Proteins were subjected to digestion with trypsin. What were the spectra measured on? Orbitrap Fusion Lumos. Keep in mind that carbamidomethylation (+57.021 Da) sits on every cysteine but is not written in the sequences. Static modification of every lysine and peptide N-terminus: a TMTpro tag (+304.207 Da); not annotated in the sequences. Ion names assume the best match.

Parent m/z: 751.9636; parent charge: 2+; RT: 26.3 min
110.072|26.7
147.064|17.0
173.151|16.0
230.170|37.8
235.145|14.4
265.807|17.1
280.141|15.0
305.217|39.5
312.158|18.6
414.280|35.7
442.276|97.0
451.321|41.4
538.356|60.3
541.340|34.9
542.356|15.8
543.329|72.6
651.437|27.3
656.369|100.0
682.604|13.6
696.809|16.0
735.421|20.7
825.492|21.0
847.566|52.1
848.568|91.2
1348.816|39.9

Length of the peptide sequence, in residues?
It contains 8 residues.

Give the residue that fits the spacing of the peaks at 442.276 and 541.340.
Spacing 99.064 -> valine (V), residue mass 99.068.

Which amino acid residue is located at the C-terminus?
Lysine (K)

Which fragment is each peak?
110.072 → imm. H
305.217 → whole tag
312.158 → VDP internal
414.280 → a1
442.276 → b1
451.321 → y1
538.356 → y2
541.340 → b2
651.437 → y3
656.369 → b3
735.421 → b4-H2O
847.566 → y5

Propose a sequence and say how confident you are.
HVDPVISK
Probability correct: 0.99